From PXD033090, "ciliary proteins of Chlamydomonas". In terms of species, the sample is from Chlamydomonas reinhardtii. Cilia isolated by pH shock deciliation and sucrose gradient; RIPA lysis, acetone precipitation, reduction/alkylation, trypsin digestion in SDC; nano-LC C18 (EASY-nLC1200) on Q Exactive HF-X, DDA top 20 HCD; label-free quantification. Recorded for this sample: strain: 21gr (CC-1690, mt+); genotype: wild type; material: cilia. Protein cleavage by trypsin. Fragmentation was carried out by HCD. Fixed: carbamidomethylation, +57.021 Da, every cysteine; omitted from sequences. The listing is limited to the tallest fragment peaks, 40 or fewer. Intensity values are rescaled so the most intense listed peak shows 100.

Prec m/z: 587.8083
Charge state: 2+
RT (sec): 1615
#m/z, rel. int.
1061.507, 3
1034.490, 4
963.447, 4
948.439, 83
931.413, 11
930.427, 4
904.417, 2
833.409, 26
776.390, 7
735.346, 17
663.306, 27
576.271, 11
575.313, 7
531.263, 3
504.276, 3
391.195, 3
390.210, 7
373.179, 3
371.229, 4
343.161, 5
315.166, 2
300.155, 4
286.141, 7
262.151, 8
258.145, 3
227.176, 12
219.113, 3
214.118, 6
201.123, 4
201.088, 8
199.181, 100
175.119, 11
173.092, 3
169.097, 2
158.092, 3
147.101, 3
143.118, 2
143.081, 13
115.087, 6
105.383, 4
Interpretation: LIN[+0.9840]GLSGENTR (99%)
Theoretical neutral mass: 1173.5990 Da; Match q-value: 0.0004; Precursor neutral mass: 1173.602 Da; Order taken from the database: G7-E8, N9-T10
Peak labels:
ion	m/z
a2	199.181
y9	948.439
y6	663.306
y8	833.409
b2	227.176
y5	576.271
y9-NH3	931.413
y1	175.119
int. IN[+0.9840]G	286.141
y3	390.210
y7	776.390
int. LS	201.123
y9-H2O	930.427
int. GLS	258.145
y1-NH3	158.092
y10^2+	531.263
y3-NH3	373.179
int. GLSG	315.166